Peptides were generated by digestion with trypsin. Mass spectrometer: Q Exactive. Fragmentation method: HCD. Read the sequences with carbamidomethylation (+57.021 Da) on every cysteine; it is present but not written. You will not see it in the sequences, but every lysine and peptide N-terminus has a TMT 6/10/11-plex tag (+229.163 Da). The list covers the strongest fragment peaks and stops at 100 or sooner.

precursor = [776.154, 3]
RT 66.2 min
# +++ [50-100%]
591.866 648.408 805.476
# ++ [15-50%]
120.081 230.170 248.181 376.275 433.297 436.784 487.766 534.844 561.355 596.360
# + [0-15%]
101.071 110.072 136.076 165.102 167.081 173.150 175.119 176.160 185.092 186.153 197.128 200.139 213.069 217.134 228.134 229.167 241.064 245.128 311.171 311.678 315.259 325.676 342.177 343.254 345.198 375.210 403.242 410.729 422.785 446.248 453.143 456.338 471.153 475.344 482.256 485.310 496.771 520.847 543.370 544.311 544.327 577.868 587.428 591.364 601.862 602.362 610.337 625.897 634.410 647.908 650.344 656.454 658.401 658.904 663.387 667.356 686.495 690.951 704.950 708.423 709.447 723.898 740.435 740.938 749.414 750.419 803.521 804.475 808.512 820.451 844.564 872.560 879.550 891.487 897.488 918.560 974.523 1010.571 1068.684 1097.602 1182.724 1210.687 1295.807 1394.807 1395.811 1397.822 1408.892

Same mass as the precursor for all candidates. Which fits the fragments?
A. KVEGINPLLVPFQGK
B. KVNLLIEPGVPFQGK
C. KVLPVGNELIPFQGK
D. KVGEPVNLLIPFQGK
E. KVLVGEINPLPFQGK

KVGEPVNLLIPFQGK, listed as D.

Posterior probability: 99%
Fragment matches: 591.866 -> b7^2; 805.476 -> y5; 648.408 -> b8^2; 230.170 -> whole tag; 433.297 -> y2; 376.275 -> y1; 120.081 -> imm F; 561.355 -> y3; 534.844 -> b6^2; 436.784 -> b4^2; 704.950 -> b9^2; 485.310 -> b5^2; 872.560 -> b4; 708.423 -> y4; 217.134 -> int(PF-CO); 1182.724 -> b7; 918.560 -> y6; 245.128 -> int(PF); 587.428 -> b1; 311.171 -> int(PVN); 1295.807 -> b8; 544.327 -> y3-NH3; 403.242 -> y5^2; 1408.892 -> b9; 228.134 -> int(NL); 101.071 -> imm Q; 844.564 -> a4; 200.139 -> int(NL-CO); 1068.684 -> b6; 686.495 -> b2; 197.128 -> int(PV)